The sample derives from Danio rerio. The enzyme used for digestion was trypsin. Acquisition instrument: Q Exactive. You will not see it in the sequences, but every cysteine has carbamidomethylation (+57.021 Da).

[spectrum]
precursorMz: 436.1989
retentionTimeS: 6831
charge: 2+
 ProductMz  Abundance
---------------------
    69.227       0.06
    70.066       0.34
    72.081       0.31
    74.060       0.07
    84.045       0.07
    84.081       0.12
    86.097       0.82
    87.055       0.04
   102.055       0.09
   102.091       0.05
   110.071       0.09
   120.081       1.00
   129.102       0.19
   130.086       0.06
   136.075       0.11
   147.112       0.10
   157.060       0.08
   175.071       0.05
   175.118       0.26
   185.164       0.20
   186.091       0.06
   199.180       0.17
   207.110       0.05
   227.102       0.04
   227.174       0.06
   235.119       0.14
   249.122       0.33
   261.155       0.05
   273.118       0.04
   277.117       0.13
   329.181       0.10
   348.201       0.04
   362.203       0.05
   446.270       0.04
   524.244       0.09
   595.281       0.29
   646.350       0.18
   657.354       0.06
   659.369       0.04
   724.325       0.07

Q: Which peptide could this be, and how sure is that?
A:
1) FEASFDR (0.90)

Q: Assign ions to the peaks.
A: 84.045 E-H2O immonium, 102.055 E immonium, 120.081 F immonium, 175.118 y1, 249.122 a2, 273.118 y2-NH3, 277.117 b2, 524.244 y4, 595.281 y5, 724.325 y6